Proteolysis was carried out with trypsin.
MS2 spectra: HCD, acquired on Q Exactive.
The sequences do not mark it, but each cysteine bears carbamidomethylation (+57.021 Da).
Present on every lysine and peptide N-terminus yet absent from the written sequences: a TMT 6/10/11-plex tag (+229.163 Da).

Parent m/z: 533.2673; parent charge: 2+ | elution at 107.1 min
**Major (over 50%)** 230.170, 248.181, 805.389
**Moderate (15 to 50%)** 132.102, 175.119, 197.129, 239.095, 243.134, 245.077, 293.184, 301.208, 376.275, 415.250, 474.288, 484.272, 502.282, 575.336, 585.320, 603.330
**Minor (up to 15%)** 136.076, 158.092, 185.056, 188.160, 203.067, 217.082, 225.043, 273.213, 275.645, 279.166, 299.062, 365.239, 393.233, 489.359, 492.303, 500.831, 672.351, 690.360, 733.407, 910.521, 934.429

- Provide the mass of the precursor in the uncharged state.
  It is 1064.520 Da, since (m/z − 1.00728) × 2 gives that value.

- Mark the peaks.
  132.102	y1
185.056	int. SD-H2O
203.067	int. SD
217.082	int. DE-CO
230.170	tag ion
243.134	y2-H2O
245.077	int. DE
273.213	a1
301.208	b1
415.250	b2
474.288	a3
484.272	b3-H2O
502.282	b3
575.336	a4
585.320	b4-H2O
603.330	b4
672.351	b5-H2O
690.360	b5
805.389	b6
934.429	b7

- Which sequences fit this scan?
  1) ANSTSDEL (prob. 0.99)

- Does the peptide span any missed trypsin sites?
  Missed sites: 0.

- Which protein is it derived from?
  Multiple inositol polyphosphate phosphatase 1 (MINPP1, Q9UNW1), residues 480 to 487.